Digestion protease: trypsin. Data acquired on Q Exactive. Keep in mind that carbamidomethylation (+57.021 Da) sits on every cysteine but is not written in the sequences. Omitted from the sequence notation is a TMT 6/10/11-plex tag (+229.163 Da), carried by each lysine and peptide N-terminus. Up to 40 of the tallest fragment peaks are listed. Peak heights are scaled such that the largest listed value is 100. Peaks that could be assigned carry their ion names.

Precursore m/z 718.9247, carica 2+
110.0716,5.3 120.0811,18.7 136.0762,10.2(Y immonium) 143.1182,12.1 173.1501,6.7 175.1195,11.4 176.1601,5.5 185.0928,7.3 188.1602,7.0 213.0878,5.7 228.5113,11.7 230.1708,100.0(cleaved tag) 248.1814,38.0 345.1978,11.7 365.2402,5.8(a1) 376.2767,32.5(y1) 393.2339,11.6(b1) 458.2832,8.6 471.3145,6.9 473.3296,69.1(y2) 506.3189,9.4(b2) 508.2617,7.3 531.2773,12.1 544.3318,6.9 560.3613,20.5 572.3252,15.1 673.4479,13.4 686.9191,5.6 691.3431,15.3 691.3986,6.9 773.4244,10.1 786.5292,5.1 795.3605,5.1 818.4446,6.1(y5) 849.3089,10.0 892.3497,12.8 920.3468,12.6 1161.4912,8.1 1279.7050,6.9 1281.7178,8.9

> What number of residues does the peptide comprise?
The peptide is 8 residues long.

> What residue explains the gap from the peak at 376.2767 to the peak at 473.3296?
The peaks are 97.0529 apart, matching proline (P) with residue mass 97.0528.

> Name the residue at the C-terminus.
Lysine (K).

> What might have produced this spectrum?
1. YLLSEEPK (high)

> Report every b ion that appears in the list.
b1 and b2.

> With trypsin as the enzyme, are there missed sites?
No missed cleavages.

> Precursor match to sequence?
Since the calculated m/z is 718.9237, the error works out to +1.4 ppm.

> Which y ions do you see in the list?
y1, y2 and y5.